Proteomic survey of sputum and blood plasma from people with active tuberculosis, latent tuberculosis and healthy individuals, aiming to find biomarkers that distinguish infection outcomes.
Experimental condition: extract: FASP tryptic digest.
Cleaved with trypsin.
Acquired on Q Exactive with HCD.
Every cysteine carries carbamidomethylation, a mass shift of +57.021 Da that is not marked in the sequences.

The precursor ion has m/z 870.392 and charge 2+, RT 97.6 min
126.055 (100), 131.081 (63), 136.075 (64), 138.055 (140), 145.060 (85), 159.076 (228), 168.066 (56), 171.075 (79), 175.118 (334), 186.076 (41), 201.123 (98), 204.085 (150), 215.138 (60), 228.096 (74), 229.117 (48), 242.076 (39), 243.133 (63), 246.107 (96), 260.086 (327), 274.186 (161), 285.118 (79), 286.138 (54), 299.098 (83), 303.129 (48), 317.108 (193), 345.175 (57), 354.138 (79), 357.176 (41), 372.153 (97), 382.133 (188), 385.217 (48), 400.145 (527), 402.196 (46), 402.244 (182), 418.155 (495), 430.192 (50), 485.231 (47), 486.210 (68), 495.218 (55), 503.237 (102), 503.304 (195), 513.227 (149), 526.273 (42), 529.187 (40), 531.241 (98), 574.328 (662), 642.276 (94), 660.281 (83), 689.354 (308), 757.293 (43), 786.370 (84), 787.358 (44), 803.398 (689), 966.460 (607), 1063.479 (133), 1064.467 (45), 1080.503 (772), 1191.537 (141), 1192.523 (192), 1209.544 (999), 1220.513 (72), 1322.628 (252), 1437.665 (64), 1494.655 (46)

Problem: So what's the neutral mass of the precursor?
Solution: 1738.769 Da, the result of (m/z minus 1.00728) times 2.

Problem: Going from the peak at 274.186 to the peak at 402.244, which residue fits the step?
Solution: The observed gap, 128.058, agrees with the residue mass of glutamine (Q), 128.059.

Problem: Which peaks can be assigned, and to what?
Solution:
y1 +R	175.118
y2 +V	274.186
y3 +Q	402.244
y5 +AT	574.328
y6 +D	689.354
y7 +N	803.398
y8 +Y	966.460
y9 +N	1080.503
y10 +E	1209.544
y11 +I	1322.628
y12 +D	1437.665
b2 +TG	159.076
b3 +S	246.107
b4 +G	303.129
b5 +D	418.155
b6 +I	531.241
b7 +E	660.281
y3-NH3	385.217
y7-NH3	786.370
y9-NH3	1063.479
y10-H2O	1191.537
y10-NH3	1192.523
b3-H2O	228.096
b4-H2O	285.118
b5-H2O	400.145
b6-H2O	513.227
b7-H2O	642.276
b8-NH3	757.293
a2	131.081
internal GS	145.060
internal DI-CO	201.123
internal IE-CO	215.138
internal DI	229.117
internal SGD-H2O	242.076
internal IE	243.133
internal SGD	260.086
internal GDI	286.138
internal GSGD	317.108
internal IEN	357.176
imm(Y)	136.075

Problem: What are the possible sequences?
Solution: TGSGDIENYNDATQVR
Estimated probability: 0.99

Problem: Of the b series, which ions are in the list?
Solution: b2, b3, b4, b5, b6 and b7.